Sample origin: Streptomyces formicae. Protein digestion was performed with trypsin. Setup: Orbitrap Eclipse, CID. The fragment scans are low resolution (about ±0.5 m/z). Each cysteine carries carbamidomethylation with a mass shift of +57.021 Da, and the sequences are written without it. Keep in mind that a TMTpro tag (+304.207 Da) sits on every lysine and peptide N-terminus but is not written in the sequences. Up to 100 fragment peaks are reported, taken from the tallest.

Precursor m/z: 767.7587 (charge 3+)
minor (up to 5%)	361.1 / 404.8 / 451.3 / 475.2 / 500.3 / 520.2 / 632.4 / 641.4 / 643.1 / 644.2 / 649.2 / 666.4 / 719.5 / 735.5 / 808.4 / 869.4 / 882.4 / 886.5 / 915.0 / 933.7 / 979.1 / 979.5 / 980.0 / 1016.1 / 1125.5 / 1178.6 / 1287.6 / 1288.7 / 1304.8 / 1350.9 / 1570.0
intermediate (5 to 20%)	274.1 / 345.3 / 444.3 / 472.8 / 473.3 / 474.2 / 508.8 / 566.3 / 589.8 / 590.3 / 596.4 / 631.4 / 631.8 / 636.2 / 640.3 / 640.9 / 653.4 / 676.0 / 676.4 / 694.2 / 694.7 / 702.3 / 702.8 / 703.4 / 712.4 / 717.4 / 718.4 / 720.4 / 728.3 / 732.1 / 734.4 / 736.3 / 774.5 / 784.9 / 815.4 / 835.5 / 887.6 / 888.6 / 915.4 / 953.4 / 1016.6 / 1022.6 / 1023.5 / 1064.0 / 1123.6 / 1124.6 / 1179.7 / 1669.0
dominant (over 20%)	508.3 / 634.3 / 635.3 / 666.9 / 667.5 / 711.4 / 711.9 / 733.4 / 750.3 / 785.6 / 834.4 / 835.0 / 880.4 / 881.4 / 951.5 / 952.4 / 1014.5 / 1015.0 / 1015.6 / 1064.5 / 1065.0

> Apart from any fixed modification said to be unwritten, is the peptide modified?
Nope.

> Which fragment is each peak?
y2 +VR at 274.1, y3 +A at 345.3, y4 +E at 474.2, y5 +C at 634.3, y6 +V at 733.4, y7 +F at 880.4, y8 +A at 951.5, y9 +A at 1022.6, y10 +T at 1123.6, b4 at 717.4, b5 +G at 774.5, b6 +L at 887.6, b7^2+ +G at 472.8, b8 +A at 1015.6, b8^2+ at 508.3, b9 +Y at 1178.6, b9^2+ at 589.8, b10^2+ +T at 640.9, b11 +A at 1350.9, b11^2+ at 676.0, b12^2+ +A at 711.4, b13^2+ +F at 784.9, b14^2+ +V at 834.4, b16^2+ +CE at 979.1, b17^2+ +A at 1015.0, b18^2+ +V at 1064.5, b10-18^2+ at 631.4, b11-18^2+ at 666.9, y4 isotope at 475.2, y5 isotope at 635.3, y6 isotope at 734.4, y7 isotope at 881.4, b6 isotope at 888.6, y8 isotope at 952.4, y9 isotope at 1023.5

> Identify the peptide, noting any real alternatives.
LSVLGLGAYTAAFVCEAVR
Match confidence: confident, 99%

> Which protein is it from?
ABC-type amino acid transport system, permease component (KY5_5908c, A0A291QHD2), residues 94 to 112.

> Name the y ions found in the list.
y2, y3, y4, y5, y6, y7, y8, y9 and y10.

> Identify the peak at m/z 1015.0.
The peak at m/z 1015.0 is b17^2+: the first 17 residues (LSVLGLGAYTAAFVCEA), charge 2+.

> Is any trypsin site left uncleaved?
No.